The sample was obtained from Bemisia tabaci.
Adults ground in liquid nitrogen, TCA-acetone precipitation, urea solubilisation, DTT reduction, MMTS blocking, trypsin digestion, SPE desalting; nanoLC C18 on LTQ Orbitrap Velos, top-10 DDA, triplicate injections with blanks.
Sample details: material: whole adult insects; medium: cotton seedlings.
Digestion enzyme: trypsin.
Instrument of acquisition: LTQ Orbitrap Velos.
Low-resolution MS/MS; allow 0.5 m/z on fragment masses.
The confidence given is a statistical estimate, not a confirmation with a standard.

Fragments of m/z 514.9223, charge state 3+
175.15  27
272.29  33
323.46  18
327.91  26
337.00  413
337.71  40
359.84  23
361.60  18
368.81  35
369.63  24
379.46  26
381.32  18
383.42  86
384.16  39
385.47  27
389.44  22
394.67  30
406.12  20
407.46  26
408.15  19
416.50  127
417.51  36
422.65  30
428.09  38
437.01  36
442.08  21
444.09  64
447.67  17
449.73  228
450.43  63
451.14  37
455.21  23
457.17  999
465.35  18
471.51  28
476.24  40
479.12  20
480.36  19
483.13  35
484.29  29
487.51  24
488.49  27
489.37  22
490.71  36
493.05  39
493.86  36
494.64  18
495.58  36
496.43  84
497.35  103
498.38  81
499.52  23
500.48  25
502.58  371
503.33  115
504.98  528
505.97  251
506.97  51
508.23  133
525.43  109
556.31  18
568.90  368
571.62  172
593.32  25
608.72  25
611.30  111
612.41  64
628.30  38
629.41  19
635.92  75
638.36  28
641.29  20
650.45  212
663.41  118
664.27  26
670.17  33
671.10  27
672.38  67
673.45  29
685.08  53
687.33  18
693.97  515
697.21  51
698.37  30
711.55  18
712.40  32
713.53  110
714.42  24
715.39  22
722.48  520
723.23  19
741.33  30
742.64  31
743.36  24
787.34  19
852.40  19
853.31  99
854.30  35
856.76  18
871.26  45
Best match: VGSYSYVDPSGQKR (confident, 99%)
Modifications: none | Precursor error: -1.5 ppm | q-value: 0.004 | Species: Bemisia tabaci | Neutral mass: 1541.745 Da
Peak annotations:
- 175.15: y(1)
- 337.00: y(6)++
- 525.43: y(9)++
- 568.90: y(10)++
- 650.45: y(11)++
- 672.38: y(6)
- 673.45: y(6) isotope
- 693.97: y(12)++
- 713.53: y(13)-H2O++
- 722.48: y(13)++
- 853.31: b(8)-H2O
- 854.30: b(8)-H2O isotope